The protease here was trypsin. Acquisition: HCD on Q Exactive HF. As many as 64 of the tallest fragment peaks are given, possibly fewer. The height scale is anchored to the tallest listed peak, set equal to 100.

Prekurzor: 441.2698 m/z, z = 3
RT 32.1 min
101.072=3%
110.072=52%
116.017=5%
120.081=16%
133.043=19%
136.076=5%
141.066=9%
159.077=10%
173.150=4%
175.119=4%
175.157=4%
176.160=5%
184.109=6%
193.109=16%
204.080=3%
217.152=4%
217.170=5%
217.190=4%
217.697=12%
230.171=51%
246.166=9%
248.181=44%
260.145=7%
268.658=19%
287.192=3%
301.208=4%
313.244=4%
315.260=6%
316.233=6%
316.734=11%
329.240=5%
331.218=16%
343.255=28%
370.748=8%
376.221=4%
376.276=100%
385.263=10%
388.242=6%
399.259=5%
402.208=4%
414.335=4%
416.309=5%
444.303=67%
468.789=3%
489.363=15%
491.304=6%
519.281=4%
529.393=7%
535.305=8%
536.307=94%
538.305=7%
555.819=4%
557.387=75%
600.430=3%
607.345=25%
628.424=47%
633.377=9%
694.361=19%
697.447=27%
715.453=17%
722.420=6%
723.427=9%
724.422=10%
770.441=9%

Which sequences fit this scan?
(+229.16)-TLLASAC(+57.02)K(+229.16), 0.99

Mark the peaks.
133.043 immonium C(cam) | 141.066 int. AS-H2O | 159.077 int. AS | 230.171 whole tag | 260.145 y2-NH3(2+) | 268.658 y2(2+) | 331.218 b1 | 376.276 y1 | 416.309 a2 | 444.303 b2 | 519.281 y2-NH3 | 529.393 a3 | 536.307 y2 | 557.387 b3 | 600.430 a4 | 607.345 y3 | 628.424 b4 | 697.447 b5-H2O | 715.453 b5

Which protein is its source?
Elongator complex protein 2 (Elp2, Q496Z0), residues 578 to 585.

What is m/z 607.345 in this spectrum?
The annotation at m/z 607.345 is y3, which stands for the last 3 residues (ACK), charge 1+.

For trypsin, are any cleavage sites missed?
Zero missed sites.